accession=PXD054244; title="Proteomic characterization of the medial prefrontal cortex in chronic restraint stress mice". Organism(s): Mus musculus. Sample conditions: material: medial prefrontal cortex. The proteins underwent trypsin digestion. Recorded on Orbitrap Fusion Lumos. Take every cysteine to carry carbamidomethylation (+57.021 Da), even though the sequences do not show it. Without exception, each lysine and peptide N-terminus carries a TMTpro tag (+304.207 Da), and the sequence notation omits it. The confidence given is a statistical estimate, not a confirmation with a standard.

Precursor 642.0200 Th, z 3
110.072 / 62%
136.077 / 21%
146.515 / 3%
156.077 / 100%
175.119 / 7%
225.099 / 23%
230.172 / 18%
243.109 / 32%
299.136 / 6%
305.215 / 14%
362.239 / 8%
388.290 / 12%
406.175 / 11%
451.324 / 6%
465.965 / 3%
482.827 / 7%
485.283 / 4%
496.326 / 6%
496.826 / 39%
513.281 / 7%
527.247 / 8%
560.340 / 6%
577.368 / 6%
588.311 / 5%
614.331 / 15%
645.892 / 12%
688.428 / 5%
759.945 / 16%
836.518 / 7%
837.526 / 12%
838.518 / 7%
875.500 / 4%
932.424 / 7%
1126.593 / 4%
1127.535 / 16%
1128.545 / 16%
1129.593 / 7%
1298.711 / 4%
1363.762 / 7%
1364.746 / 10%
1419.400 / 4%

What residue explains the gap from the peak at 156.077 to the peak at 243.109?
Here the gap is 87.032, a match for serine (S) with its residue mass of 87.032.

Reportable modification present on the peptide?
No reportable modification.

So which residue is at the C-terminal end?
Histidine [H].

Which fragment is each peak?
110.072 (immonium H), 136.077 (immonium Y), 156.077 (y1), 225.099 (y2-H2O), 243.109 (y2), 299.136 (PSN internal), 305.215 (whole tag), 362.239 (b1), 406.175 (y3), 496.826 (b4 2+), 527.247 (PSNLD internal), 560.340 (b3), 645.892 (b7 2+), 759.945 (b9 2+), 932.424 (y8)

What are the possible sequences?
GPTKPSNLDYSH
Confidence: very high
Next best: none close

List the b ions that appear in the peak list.
b1, b3, b4, b7 and b9.

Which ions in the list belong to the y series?
y1, y2, y3 and y8.

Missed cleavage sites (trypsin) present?
Missed cleavages: none.

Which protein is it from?
Choline O-acetyltransferase (Chat, Q8BQV2), residues 634 to 645.